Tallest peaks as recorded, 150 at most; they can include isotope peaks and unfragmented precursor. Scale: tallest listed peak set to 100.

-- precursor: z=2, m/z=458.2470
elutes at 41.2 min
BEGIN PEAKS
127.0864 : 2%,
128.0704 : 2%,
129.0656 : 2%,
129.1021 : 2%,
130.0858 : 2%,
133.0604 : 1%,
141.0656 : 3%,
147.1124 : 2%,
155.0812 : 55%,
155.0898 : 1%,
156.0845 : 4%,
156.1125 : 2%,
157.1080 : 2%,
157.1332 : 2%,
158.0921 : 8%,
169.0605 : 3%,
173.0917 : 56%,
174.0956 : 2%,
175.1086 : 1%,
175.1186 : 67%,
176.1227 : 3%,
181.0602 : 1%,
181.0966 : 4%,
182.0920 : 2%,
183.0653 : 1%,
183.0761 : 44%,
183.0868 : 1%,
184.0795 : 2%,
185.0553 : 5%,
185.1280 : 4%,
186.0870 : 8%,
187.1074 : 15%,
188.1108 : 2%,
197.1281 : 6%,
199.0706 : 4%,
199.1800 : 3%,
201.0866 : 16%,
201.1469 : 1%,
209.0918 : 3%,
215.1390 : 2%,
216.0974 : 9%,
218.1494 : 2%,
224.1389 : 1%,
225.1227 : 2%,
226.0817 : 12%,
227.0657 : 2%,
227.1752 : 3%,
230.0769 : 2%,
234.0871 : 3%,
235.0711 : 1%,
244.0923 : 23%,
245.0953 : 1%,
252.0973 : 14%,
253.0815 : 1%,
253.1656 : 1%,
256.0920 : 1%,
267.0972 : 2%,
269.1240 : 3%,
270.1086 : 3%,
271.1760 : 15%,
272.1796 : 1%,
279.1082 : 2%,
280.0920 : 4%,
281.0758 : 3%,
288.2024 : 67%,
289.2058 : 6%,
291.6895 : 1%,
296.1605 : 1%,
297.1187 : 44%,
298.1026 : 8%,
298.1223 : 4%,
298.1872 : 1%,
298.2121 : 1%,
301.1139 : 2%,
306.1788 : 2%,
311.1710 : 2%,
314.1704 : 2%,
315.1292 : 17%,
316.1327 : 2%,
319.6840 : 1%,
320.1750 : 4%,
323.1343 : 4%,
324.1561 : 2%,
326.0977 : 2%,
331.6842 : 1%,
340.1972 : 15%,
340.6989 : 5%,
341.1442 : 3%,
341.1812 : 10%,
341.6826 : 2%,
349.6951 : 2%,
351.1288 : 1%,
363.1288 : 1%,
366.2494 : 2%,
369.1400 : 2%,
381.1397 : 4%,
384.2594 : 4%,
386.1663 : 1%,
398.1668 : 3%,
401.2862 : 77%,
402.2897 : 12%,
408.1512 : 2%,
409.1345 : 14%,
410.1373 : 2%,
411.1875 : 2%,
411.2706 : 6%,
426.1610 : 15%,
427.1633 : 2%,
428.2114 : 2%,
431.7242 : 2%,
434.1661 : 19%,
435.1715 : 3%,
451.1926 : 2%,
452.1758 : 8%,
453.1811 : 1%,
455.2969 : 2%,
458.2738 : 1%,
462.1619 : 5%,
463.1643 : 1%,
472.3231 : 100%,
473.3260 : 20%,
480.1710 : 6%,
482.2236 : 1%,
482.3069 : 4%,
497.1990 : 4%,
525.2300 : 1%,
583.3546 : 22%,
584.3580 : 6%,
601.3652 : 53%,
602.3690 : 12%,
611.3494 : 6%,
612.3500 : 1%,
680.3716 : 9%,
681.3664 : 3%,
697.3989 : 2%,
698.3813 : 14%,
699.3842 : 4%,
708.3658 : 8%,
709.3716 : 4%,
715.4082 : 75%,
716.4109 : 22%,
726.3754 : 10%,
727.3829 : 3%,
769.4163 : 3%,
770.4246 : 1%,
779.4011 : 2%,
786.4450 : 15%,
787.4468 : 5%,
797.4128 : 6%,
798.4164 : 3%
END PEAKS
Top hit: EANEALLR
Match confidence: medium, 70%
Other candidates: EANEALIR (very low, 30%)
The I/L forms fit the peaks equally well.
Precursor neutral mass: 914.479 Da
Identified fragments (first sequence):
157.1080 y1-H2O
157.1332 int. AL-CO
158.0921 y1-NH3
173.0917 a2
174.0956 a2 M+1
175.1186 y1
176.1227 y1 M+1
183.0761 b2-H2O
184.0795 b2-H2O M+1
185.1280 int. AL
186.0870 int. AN
199.1800 int. LL-CO
201.0866 b2
216.0974 int. NE-CO
226.0817 int. NE-H2O
227.1752 int. LL
244.0923 int. NE
245.0953 int. NE M+1
271.1760 y2-NH3
272.1796 y2-NH3 M+1
288.2024 y2
289.2058 y2 M+1
296.1605 int. EAL-H2O
297.1187 b3-H2O
298.1026 b3-NH3
298.1223 b3-H2O M+1
298.2121 int. ALL
314.1704 int. EAL
315.1292 b3
316.1327 b3 M+1
349.6951 y6-NH3++
384.2594 y3-NH3
386.1663 int. ANEA
401.2862 y3
402.2897 y3 M+1
426.1610 b4-H2O
427.1633 b4-H2O M+1
428.2114 int. NEAL
455.2969 y4-NH3
472.3231 y4
473.3260 y4 M+1
497.1990 b5-H2O
583.3546 y5-H2O
584.3580 y5-H2O M+1
601.3652 y5
602.3690 y5 M+1
697.3989 y6-H2O
698.3813 y6-NH3
699.3842 y6-NH3 M+1
715.4082 y6
716.4109 y6 M+1
769.4163 y7-NH3
770.4246 y7-NH3 M+1
786.4450 y7
787.4468 y7 M+1

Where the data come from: Species: Marchantia polymorpha. The enzyme used for digestion was trypsin. Fragmentation: HCD; instrument: Orbitrap Exploris 480.